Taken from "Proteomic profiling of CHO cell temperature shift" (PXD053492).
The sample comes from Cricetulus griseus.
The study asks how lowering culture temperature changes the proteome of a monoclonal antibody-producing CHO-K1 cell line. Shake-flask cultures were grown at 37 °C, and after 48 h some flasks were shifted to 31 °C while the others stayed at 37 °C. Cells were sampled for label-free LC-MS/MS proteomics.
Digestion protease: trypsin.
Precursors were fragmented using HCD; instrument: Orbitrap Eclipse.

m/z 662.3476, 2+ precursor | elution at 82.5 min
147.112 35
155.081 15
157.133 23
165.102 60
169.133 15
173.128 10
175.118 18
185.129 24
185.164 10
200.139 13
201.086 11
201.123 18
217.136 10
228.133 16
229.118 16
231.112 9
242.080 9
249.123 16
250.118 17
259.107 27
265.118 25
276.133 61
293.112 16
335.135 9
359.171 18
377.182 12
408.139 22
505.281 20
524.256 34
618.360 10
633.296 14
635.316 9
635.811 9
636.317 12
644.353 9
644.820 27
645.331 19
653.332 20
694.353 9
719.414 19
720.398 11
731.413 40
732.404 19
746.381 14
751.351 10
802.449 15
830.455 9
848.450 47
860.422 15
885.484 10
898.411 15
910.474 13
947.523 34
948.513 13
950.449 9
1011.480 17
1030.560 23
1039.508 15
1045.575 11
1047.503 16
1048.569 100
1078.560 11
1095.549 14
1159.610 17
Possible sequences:
1) FQTVETINLMK (prob. 0.99)
Mods: none
Mass error: -7.4 ppm
Backbone bonds with an ion: 7 of 10
Neutral mass: 1322.681 Da
Peak labels: 147.112 y1, 259.107 b2-NH3, 276.133 b2, 359.171 b3-H2O, 377.182 b3, 505.281 y4, 618.360 y5, 719.414 y6, 830.455 y7-H2O, 848.450 y7, 947.523 y8, 1030.560 y9-H2O, 1048.569 y9, 1159.610 y10-NH3